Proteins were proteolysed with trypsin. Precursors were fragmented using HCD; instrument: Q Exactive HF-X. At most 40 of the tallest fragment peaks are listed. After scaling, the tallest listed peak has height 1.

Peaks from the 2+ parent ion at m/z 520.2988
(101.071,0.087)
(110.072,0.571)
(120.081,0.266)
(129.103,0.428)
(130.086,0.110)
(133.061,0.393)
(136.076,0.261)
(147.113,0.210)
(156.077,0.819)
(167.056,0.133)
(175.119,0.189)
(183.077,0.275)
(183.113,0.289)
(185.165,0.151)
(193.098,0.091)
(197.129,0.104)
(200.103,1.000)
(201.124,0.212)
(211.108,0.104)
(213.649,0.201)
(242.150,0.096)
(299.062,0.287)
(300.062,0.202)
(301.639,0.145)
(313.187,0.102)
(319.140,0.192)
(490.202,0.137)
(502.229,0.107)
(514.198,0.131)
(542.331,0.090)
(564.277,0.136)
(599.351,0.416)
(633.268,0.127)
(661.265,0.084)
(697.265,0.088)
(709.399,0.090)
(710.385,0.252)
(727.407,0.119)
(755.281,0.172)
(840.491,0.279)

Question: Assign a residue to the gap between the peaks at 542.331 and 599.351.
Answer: The residue mass of glycine (G) is 57.021, which matches the gap of 57.020.

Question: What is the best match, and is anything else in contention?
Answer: AQIQGPANIK (prob. 99%)

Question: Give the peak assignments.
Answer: 101.071 immonium Q; 129.103 y1-H2O; 130.086 y1-NH3; 147.113 y1; 183.077 b2-NH3; 200.103 b2; 313.187 b3; 542.331 y5; 599.351 y6; 710.385 y7-NH3; 727.407 y7; 840.491 y8